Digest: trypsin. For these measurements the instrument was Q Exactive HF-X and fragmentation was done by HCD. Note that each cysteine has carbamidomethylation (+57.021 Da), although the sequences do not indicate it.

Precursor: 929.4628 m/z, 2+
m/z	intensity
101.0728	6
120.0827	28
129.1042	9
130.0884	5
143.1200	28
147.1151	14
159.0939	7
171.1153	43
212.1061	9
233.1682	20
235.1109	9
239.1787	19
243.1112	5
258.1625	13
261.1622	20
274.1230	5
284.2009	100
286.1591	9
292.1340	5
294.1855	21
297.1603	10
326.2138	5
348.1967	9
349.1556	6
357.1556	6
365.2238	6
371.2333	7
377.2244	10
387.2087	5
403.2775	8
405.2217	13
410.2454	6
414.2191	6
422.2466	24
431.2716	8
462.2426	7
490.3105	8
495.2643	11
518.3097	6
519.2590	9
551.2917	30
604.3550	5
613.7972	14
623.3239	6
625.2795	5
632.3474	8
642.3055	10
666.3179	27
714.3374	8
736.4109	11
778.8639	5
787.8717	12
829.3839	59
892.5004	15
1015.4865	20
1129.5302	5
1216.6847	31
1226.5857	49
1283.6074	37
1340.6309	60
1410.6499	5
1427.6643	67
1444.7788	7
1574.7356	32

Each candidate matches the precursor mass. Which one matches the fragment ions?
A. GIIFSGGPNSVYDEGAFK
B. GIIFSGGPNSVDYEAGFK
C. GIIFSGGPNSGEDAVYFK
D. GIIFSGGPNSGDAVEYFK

The answer is GIIFSGGPNSVYDEGAFK, option A.

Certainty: good
Fragment ions: immonium F 120.0827 | y1-H2O 129.1042 | y1-NH3 130.0884 | a2 143.1200 | y1 147.1151 | b2 171.1153 | internal PN 212.1061 | internal IF-CO 233.1682 | internal FS 235.1109 | internal IF 261.1622 | internal FSG-H2O 274.1230 | b3 284.2009 | internal FSG 292.1340 | y2 294.1855 | y3-NH3 348.1967 | internal FSGG 349.1556 | y3 365.2238 | a4 403.2775 | y4-NH3 405.2217 | y4 422.2466 | b4 431.2716 | a5 490.3105 | b5 518.3097 | y5 551.2917 | a7 604.3550 | y11^2 613.7972 | b7 632.3474 | y12^2 642.3055 | y6 666.3179 | y14^2 714.3374 | y15-H2O^2 778.8639 | y15^2 787.8717 | y7 829.3839 | y9 1015.4865 | y10 1129.5302 | y11 1226.5857 | y12 1283.6074 | y13 1340.6309 | y14-NH3 1410.6499 | y14 1427.6643 | y15 1574.7356
Looks chimeric with: WVQNNPNLGVLQSFNK (2+), giving b2 286.1591 | b3 414.2191 | y4 495.2643 | y5 623.3239 | y6 736.4109 | y8 892.5004 | y11 1216.6847 | y13 1444.7788